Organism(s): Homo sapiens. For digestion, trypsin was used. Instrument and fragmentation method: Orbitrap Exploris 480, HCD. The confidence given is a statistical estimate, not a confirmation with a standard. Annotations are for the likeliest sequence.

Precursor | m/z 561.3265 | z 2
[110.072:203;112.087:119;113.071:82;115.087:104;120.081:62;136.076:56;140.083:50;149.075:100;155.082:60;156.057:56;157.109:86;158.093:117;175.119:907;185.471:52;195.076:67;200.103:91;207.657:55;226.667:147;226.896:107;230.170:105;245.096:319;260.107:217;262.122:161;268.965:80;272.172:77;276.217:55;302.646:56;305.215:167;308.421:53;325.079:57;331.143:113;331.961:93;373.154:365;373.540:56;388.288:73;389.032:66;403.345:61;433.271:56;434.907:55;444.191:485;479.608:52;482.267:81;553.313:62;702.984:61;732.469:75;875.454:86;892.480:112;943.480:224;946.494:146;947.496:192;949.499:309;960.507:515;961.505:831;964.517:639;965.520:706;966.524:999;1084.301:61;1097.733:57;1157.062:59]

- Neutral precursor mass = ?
  Computed: 1120.638 Da. Method: (m/z − 1.00728) × 2.

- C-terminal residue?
  R, arginine.

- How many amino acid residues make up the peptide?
  Its length is 7 residues.

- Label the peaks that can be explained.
  - imm(R-NH3), 112.087
- y1-H2O, 157.109
- y1-NH3, 158.093
- y1, 175.119
- b2, 245.096
- cleaved tag, 305.215
- internal MQA, 331.143
- b3, 373.154
- b4, 444.191
- y4-NH3, 732.469

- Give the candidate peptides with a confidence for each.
  (ac)-AMQAAK(tmtpro)R 95%

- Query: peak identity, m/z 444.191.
  The signal at m/z 444.191 is annotated b4: the first 4 residues (AMQA), charge 1+.

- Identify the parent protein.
  Splicing factor 3B subunit 6 (SF3B6, Q9Y3B4), residues 2 to 8.

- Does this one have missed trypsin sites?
  1; cleavage was missed after K6.

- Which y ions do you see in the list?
  y1.